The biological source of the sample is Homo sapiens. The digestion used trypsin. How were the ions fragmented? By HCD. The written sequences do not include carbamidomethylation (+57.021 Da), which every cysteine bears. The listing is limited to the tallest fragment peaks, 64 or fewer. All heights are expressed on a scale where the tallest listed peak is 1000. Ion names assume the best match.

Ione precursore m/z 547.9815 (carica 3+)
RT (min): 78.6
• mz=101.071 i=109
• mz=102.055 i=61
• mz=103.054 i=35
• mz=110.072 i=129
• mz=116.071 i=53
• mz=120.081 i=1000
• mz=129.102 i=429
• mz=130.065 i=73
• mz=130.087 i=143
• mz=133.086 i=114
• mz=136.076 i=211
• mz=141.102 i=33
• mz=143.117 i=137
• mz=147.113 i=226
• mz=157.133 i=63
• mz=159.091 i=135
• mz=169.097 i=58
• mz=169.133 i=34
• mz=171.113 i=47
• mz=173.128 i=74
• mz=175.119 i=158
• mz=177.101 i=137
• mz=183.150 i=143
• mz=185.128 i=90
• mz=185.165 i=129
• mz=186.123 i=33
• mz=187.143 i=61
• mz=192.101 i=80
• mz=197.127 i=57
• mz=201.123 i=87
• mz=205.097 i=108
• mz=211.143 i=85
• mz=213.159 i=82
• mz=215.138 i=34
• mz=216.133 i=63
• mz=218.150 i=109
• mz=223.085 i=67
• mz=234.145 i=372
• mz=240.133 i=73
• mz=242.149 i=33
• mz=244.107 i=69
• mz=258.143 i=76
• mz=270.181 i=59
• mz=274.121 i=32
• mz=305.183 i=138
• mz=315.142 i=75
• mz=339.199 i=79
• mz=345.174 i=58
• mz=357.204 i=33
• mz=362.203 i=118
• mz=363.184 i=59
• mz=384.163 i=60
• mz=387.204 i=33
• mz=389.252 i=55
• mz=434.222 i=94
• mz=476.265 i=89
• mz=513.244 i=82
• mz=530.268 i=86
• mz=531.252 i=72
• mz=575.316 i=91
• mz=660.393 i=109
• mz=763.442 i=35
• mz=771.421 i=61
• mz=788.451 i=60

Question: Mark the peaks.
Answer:
| m/z | ion |
|---|---|
| 101.071 | immonium Q |
| 102.055 | a1 |
| 129.102 | y1-H2O |
| 130.087 | y1-NH3 |
| 147.113 | y1 |
| 216.133 | y2-H2O |
| 234.145 | y2 |
| 240.133 | b2-H2O |
| 258.143 | b2 |
| 339.199 | PLQ internal |
| 345.174 | y3-H2O |
| 362.203 | b6-H2O++ |
| 363.184 | y3 |
| 387.204 | CLL internal |
| 476.265 | y4 |
| 513.244 | b4-H2O |
| 531.252 | b4 |
| 575.316 | b10-NH3++ |
| 660.393 | y6 |
| 771.421 | y7-NH3 |
| 788.451 | y7 |

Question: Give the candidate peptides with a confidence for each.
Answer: EKCLLPLQLALESK
Est. probability: 99%